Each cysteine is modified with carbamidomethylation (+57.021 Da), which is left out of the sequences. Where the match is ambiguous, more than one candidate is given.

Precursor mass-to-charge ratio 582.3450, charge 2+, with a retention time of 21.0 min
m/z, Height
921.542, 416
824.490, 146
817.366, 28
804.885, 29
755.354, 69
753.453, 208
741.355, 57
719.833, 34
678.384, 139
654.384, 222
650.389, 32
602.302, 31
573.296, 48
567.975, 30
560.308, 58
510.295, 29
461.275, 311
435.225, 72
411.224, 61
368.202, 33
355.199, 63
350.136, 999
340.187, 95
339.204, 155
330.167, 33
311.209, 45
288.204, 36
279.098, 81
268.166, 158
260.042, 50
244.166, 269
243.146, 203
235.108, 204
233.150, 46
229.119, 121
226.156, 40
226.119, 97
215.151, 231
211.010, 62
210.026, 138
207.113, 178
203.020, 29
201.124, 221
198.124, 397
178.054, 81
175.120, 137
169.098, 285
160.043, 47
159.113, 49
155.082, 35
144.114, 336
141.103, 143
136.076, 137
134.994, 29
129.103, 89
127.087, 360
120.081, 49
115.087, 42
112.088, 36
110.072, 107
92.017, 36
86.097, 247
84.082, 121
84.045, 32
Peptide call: K[+43.0058]APAVAPIEPK, 90%
Modified residues: carbamylation on K1
Chemical formula: C53H90N14O15
Precursor mass error: +3.8 ppm
Source protein: Histone protein (NITINOP_1822, A0A0S4KU28)
Location: 90-100
Taxon: Candidatus Nitrospira
Residues whose order the peaks leave open: K1-A2, A6-E9, P10-K11
Interpreted peaks: {"Imm-E-H2O": 84.045, "Imm-K-NH3": 84.082, "Imm-L/I": 86.097, "y1-H2O+": 129.103, "a1+": 144.114, "a2+": 215.151, "b2-NH3+": 226.119, "y2-H2O+": 226.156, "b2+": 243.146, "y2+": 244.166, "PAV internal": 268.166, "APAV internal": 339.204, "PIE internal": 340.187, "y3-H2O+": 355.199, "APIE internal": 411.224, "y9++": 461.275, "y6+": 654.384, "y7+": 753.453, "y8+": 824.490, "y9+": 921.542}

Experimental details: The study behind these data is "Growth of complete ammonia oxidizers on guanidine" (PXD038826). The biological material was derived from Candidatus Nitrospira inopinata. Protein digestion was performed with trypsin. How were the spectra acquired? On Q Exactive HF, using HCD.